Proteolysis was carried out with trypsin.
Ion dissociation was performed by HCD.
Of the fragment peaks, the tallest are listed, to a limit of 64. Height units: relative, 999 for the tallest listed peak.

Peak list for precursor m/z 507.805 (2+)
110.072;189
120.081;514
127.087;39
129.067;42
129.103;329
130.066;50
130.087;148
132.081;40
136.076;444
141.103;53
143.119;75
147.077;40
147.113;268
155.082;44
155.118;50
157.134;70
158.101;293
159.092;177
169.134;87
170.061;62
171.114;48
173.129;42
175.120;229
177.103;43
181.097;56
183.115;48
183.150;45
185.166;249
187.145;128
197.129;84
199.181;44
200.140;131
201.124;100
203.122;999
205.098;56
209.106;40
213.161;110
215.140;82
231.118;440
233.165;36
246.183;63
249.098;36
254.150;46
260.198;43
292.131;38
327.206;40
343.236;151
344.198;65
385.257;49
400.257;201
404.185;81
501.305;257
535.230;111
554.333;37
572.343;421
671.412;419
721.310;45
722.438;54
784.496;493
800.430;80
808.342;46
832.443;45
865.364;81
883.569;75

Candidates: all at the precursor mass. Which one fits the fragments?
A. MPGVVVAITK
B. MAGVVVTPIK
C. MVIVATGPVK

Result: C, MVIVATGPVK. Matched b and y fragment ions: 2 for A, 3 for B and 11 for C.

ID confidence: 99%
Ion assignments:
147.11 y1
246.18 y2
343.24 y3
400.26 y4
501.31 y5
572.34 y6
671.41 y7
784.50 y8
883.57 y9
231.12 b2
344.20 b3
129.10 y1-18
130.09 y1-17
554.33 y6-18
327.21 y7-18^2
203.12 a2
127.09 GP-28 internal
143.12 VA-28 internal
155.08 GP internal
169.13 PV-28 internal
171.11 VA internal
185.17 VI-28 internal
197.13 PV internal
213.16 VI internal
254.15 GPV internal